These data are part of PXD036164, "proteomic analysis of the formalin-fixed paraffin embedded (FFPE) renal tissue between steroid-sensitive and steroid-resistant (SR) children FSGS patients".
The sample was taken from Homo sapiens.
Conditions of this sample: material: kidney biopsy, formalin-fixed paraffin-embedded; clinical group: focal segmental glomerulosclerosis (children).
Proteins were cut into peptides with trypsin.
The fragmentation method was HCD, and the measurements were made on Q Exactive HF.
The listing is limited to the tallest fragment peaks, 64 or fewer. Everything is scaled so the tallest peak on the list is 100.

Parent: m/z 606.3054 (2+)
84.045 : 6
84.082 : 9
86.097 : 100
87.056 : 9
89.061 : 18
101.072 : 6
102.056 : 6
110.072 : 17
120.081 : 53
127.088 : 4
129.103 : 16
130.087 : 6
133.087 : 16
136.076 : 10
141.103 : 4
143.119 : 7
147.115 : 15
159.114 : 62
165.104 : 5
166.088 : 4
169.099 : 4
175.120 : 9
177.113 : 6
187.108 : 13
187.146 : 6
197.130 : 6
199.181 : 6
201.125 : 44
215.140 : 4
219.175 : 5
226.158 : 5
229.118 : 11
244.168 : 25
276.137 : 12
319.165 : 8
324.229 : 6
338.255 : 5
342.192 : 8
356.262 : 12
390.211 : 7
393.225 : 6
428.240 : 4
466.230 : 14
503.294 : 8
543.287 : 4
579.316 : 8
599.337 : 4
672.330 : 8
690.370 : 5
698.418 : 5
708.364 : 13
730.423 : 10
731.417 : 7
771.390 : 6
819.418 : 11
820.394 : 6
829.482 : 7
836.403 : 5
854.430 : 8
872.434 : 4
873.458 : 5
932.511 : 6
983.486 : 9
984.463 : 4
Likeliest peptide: DIFQEIFD(+57.02)K (90%)
Monoisotopic mass: 1210.5870 Da; Backbone bonds with an ion: 7 of 8; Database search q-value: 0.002; Observed mass: 1210.596 Da
Peak assignments:
Imm-E-H2O: 84.05
Imm-K-NH3: 84.08
Imm-L/I: 86.10
Imm-Q: 101.07
Imm-E: 102.06
Imm-F: 120.08
y1-H2O: 129.10
y1-NH3: 130.09
y1: 147.12
a2: 201.13
b2: 229.12
y2: 319.17
y3: 466.23
y4: 579.32
y5: 708.36
y6: 836.40
y7: 983.49